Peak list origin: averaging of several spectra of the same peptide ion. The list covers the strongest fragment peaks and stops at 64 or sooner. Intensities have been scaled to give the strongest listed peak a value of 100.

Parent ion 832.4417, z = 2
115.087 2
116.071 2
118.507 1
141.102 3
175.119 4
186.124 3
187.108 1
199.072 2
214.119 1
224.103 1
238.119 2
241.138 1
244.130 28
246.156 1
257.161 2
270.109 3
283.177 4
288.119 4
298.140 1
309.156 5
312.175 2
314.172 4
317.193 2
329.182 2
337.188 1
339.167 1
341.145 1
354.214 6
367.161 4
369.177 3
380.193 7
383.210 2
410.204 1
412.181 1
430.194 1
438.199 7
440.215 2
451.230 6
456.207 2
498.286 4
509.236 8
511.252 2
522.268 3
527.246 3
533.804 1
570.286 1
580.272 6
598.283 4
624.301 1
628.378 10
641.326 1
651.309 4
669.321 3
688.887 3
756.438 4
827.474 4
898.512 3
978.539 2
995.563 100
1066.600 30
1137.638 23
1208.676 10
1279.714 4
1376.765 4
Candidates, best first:
1. ESAPAAAAPAAQPTLAAR: very strong, 99%
PTMs: none
Elemental formula: C71H118N22O24
Calculated mass: 1662.8689 Da
Explained intensity: 72%
Bond coverage: 13 of 17
Assignments: 175.119 = y1 | 246.156 = y2 | 317.193 = y3 | 628.378 = y6 | 756.438 = y7 | 827.474 = y8 | 898.512 = y9 | 995.563 = y10 | 498.286 = y10++ | 1066.600 = y11 | 533.804 = y11++ | 1137.638 = y12 | 1208.676 = y13 | 1279.714 = y14 | 1376.765 = y15 | 688.887 = y15++ | 288.119 = b3 | 456.207 = b5 | 527.246 = b6 | 598.283 = b7 | 669.321 = b8 | 978.539 = y10-NH3 | 199.072 = b2-H2O | 270.109 = b3-H2O | 367.161 = b4-H2O | 438.199 = b5-H2O | 509.236 = b6-H2O | 580.272 = b7-H2O | 651.309 = b8-H2O | 570.286 = a7 | 641.326 = a8 | 214.119 = internal-AAA

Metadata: Material from Escherichia coli was analysed. Fragmentation | HCD.